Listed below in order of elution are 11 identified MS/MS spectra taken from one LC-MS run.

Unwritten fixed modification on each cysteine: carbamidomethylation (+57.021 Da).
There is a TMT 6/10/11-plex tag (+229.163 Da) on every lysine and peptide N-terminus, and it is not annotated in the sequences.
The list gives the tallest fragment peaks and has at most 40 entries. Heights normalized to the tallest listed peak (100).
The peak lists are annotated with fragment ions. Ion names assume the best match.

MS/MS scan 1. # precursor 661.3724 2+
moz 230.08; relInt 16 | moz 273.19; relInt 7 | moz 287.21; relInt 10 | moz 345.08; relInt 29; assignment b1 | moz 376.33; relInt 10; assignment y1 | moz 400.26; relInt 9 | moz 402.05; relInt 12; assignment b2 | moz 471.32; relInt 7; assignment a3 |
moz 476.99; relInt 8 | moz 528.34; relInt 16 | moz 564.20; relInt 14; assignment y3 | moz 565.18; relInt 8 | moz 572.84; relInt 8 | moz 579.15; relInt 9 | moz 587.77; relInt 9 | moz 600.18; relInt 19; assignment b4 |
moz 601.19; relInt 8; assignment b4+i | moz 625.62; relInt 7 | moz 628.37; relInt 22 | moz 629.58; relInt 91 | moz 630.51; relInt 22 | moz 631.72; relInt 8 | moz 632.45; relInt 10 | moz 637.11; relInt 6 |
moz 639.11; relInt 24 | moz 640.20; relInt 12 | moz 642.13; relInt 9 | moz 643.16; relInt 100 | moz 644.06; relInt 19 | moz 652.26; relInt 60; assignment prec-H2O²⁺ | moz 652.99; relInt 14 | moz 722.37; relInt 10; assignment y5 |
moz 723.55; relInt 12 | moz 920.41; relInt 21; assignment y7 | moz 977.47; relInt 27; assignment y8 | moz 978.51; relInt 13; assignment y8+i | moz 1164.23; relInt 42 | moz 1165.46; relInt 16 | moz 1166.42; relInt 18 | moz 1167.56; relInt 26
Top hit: DGPTGTSTK
Assignment confidence: 0.98
PTMs: only the fixed ones
Molecular formula: C50[13C]8H98N12[15N]2O20
Bonds covered: 5 of 8
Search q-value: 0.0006
Organism: Mus musculus

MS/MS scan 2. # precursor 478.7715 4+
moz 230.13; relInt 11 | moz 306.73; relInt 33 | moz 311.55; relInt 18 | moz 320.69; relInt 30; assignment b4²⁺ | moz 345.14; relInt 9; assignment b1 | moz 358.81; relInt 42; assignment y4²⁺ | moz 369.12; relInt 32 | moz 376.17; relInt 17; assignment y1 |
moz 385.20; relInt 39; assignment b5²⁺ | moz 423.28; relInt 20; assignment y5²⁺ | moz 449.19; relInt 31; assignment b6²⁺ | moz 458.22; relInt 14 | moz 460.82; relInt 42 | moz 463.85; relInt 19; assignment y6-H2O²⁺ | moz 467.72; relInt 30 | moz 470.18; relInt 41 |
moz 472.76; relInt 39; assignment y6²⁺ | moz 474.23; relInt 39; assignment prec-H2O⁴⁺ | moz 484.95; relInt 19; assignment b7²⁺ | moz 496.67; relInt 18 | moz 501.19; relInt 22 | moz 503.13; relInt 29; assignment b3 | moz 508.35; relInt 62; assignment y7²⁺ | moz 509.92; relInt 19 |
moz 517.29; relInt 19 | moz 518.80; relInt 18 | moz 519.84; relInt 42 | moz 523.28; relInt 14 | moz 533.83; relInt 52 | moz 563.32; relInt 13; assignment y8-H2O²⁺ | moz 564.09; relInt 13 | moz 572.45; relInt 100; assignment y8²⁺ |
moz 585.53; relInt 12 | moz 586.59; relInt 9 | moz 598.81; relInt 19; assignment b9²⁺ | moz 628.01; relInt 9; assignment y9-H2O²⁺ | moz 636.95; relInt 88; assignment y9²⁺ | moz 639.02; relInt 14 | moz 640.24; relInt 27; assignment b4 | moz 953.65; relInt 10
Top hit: DASHEQAVEAIRK
Assignment confidence: 0.99
PTMs: only the fixed ones
Molecular formula: C76[13C]8H140N22[15N]2O26
Bonds covered: 9 of 12
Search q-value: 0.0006

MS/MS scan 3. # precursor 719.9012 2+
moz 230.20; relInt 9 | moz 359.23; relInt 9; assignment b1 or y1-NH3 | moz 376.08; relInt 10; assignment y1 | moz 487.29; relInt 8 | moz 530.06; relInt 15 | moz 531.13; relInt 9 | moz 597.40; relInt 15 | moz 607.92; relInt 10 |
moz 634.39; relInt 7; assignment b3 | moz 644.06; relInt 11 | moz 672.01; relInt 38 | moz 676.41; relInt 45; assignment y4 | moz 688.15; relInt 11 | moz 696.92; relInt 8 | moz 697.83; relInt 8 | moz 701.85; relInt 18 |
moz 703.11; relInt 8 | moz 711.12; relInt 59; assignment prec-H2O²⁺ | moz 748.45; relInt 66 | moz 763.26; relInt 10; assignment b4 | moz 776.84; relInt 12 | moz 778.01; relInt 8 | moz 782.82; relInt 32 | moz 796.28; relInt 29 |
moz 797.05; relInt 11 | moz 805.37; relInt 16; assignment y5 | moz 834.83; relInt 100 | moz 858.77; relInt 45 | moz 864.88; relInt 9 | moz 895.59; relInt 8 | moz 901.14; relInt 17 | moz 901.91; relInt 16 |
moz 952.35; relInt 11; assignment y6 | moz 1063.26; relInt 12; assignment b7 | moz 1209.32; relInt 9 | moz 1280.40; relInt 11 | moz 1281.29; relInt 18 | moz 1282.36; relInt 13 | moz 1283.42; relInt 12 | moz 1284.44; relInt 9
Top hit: EQFETAQK
Assignment confidence: 0.99
PTMs: only the fixed ones
Molecular formula: C58[13C]8H105N13[15N]2O20
Bonds covered: 4 of 7
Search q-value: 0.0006
Organism: Mus musculus

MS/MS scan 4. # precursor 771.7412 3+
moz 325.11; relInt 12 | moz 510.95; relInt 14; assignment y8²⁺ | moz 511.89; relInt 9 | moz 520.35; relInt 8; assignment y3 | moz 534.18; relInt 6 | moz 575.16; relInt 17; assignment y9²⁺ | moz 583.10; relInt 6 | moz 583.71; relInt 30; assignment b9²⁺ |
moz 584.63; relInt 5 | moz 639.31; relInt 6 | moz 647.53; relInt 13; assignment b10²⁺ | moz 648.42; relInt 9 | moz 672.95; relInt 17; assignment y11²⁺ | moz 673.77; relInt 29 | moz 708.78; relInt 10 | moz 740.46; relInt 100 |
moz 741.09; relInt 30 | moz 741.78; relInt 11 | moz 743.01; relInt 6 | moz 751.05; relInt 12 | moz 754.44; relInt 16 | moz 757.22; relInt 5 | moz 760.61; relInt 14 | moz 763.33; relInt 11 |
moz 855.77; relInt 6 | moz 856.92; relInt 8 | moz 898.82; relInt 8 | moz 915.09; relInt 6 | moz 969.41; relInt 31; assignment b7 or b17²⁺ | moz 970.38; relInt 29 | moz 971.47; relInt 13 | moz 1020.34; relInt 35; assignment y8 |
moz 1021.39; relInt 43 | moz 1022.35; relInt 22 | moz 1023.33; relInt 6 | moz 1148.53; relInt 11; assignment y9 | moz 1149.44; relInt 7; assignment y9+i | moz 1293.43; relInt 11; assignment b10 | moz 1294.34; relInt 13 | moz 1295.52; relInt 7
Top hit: APESQINPVQPDSNSSGK
Assignment confidence: 0.90
PTMs: only the fixed ones
Molecular formula: C92[13C]8H163N25[15N]2O35
Bonds covered: 4 of 17
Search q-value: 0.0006
Organism: Mus musculus

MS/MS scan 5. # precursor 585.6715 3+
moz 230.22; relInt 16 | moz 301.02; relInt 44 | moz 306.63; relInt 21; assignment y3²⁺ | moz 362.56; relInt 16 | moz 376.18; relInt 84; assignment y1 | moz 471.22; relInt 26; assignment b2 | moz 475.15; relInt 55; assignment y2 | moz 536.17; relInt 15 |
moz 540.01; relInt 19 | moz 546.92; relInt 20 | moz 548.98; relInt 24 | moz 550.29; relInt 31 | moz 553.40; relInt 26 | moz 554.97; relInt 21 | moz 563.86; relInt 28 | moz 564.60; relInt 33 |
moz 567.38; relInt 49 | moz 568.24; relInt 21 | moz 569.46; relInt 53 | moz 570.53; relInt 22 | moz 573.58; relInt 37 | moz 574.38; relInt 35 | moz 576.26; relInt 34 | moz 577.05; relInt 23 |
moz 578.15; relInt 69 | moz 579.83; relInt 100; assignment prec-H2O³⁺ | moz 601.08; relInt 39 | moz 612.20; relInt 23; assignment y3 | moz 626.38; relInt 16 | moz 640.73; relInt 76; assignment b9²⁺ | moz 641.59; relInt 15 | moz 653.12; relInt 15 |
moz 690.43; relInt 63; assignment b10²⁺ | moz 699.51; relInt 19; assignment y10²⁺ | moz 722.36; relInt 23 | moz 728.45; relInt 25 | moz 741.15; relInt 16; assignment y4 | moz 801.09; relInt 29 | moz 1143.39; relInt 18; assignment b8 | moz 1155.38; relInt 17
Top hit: QIICAAQEHVK
Assignment confidence: 0.99
PTMs: only the fixed ones
Molecular formula: C71[13C]8H133N19[15N]2O21S
Bonds covered: 6 of 10
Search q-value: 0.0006

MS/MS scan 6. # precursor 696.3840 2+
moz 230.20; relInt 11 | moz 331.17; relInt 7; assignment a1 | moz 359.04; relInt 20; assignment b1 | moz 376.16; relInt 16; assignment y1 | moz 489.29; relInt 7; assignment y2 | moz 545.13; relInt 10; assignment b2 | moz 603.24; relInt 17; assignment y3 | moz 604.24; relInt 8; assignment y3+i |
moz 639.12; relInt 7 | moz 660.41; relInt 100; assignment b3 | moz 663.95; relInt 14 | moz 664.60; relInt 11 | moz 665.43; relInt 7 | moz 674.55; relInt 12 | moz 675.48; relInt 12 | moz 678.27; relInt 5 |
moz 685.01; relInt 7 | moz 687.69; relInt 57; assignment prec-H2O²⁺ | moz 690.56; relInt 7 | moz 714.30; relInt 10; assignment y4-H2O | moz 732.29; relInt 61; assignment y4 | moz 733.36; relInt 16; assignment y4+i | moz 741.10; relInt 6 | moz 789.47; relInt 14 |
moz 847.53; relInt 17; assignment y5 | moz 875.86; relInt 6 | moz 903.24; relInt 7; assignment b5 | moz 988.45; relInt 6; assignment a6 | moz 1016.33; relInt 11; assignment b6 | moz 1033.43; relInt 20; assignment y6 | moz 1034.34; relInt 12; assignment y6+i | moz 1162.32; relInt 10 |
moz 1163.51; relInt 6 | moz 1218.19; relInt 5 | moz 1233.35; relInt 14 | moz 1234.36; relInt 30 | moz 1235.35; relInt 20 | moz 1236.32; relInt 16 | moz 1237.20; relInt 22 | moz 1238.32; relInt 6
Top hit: EWDENLK
Assignment confidence: 0.99
PTMs: only the fixed ones
Molecular formula: C57[13C]8H100N12[15N]2O19
Bonds covered: 6 of 6
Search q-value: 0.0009

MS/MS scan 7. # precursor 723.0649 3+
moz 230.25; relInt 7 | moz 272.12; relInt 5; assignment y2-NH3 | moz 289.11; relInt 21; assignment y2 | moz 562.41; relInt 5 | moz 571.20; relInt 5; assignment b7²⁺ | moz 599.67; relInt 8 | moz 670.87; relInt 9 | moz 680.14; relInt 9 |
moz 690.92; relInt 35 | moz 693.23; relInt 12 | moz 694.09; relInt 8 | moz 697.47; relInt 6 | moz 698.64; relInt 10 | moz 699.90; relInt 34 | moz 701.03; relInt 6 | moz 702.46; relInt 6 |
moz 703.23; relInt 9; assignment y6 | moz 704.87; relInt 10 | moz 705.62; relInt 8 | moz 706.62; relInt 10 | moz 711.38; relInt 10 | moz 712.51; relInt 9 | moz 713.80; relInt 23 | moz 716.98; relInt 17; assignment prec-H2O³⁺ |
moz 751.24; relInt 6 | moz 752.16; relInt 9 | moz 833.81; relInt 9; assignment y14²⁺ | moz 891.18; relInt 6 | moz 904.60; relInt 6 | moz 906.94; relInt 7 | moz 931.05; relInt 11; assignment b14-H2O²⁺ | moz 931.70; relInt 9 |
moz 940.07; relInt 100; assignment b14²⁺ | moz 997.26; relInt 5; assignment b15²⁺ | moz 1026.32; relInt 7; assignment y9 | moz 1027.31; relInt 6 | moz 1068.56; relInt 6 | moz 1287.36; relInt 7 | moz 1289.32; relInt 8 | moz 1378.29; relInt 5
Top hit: RDLEIERPILGQNDNR
Assignment confidence: 0.90
PTMs: only the fixed ones
Molecular formula: C88[13C]4H156N29[15N]O30
Bonds covered: 5 of 15
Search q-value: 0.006
Organism: Mus musculus

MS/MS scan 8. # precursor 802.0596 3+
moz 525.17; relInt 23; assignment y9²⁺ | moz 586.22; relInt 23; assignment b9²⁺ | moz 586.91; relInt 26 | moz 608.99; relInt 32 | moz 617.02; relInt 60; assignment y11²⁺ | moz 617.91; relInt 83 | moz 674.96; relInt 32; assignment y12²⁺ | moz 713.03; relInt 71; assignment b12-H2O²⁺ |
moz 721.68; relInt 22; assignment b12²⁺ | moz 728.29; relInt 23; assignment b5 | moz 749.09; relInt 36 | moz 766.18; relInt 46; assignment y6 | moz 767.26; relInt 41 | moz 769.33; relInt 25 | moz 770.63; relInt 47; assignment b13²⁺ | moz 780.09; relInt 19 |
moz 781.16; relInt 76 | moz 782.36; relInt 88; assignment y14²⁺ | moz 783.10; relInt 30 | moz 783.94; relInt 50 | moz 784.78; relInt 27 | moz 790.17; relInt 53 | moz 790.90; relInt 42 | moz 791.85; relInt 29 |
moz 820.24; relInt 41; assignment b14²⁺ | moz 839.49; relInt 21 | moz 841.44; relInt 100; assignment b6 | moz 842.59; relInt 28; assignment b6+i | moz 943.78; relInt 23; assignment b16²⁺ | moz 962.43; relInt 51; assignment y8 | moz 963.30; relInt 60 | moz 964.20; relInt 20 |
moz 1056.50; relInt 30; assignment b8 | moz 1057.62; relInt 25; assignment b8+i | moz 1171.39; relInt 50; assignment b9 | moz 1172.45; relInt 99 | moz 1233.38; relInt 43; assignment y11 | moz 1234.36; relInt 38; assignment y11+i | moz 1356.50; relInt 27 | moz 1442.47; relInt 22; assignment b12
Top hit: LGNDVISQDPSSPVSCNTER
Assignment confidence: 0.90
PTMs: only the fixed ones
Molecular formula: C95[13C]4H163N28[15N]O38S
Bonds covered: 9 of 19
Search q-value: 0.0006
Organism: Mus musculus

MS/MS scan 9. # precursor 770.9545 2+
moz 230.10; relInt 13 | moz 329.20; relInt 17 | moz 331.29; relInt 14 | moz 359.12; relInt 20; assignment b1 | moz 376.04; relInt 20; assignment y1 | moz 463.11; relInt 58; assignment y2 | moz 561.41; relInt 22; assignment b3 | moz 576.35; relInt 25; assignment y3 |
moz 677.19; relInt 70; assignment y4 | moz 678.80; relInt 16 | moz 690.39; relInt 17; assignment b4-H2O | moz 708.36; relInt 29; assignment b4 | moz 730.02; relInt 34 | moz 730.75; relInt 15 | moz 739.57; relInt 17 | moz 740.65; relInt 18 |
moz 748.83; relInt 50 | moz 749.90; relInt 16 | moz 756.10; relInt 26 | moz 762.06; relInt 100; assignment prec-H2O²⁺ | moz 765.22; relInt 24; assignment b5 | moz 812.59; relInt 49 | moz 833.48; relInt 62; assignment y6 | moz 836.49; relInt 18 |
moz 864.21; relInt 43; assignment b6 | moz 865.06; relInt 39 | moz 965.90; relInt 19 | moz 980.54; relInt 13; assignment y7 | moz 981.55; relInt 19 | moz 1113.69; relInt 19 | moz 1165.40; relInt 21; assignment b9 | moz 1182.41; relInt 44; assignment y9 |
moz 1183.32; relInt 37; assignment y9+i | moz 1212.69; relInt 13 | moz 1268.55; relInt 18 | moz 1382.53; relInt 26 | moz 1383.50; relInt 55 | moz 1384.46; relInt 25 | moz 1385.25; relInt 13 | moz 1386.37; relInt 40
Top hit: ETTFGVTLSK
Assignment confidence: 0.99
PTMs: only the fixed ones
Molecular formula: C64[13C]8H119N13[15N]2O21
Bonds covered: 8 of 9
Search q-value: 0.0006
Organism: Mus musculus

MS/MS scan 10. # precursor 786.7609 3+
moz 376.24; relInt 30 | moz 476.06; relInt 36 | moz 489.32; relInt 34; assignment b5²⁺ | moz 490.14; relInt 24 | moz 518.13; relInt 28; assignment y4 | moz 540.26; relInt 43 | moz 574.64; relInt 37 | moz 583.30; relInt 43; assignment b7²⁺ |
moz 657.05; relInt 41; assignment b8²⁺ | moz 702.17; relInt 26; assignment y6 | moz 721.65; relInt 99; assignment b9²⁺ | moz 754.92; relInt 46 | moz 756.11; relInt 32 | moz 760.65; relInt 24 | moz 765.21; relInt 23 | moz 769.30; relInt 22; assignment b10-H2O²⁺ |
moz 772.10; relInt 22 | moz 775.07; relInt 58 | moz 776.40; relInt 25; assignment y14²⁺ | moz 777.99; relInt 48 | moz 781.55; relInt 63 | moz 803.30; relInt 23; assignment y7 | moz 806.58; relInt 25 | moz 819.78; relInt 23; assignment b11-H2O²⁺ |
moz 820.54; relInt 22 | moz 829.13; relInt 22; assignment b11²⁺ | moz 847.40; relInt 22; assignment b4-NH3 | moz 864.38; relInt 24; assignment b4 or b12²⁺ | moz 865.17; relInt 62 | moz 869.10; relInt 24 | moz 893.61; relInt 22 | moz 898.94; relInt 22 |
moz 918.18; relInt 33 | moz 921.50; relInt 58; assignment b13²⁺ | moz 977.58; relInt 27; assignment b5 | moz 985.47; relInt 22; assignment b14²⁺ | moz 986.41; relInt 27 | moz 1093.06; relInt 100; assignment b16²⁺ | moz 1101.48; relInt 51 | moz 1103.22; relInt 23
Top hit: KYGGITSFENTAIEVDR
Assignment confidence: 0.99
PTMs: only the fixed ones
Molecular formula: C99[13C]8H170N24[15N]2O33
Bonds covered: 10 of 16
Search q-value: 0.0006

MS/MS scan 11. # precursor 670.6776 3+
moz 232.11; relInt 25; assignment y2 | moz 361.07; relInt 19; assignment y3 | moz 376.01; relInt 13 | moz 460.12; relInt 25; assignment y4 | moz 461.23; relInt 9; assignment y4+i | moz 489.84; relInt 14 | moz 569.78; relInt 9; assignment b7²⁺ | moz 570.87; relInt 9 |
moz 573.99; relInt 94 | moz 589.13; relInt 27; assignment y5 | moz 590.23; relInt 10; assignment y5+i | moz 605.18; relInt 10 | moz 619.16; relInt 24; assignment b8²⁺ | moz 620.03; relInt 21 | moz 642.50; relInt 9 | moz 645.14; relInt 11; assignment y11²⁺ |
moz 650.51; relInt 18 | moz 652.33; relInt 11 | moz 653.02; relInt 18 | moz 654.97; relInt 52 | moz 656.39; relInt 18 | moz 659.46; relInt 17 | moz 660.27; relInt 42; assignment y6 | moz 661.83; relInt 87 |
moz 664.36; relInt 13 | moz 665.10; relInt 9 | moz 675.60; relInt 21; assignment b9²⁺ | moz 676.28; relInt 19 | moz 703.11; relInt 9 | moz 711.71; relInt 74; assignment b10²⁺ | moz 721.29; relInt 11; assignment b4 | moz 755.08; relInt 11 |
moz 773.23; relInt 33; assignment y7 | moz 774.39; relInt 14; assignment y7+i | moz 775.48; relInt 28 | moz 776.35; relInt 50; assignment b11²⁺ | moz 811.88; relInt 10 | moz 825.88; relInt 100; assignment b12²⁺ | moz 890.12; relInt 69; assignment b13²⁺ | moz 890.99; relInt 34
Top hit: SQLYQECVLAEVEGR
Assignment confidence: 0.99
PTMs: only the fixed ones
Molecular formula: C83[13C]4H141N22[15N]O29S
Bonds covered: 8 of 14
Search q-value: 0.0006
Organism: Mus musculus

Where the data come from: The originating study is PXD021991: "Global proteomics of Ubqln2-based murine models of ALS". Species in the dataset: Homo sapiens and Mus musculus. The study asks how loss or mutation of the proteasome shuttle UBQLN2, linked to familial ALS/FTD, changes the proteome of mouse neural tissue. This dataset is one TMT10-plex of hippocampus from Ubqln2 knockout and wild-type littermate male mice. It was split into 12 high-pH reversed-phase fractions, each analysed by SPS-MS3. Conditions of this sample: material: hippocampus; tmt channels: Ubqln2 knockout and wild type littermates mixed; method: TMT10-plex SPS-MS3, Orbitrap Fusion; fraction: 11. For digestion, trypsin was used. Peptide fragmentation: CID. Fragment m/z values are accurate only to about 0.5.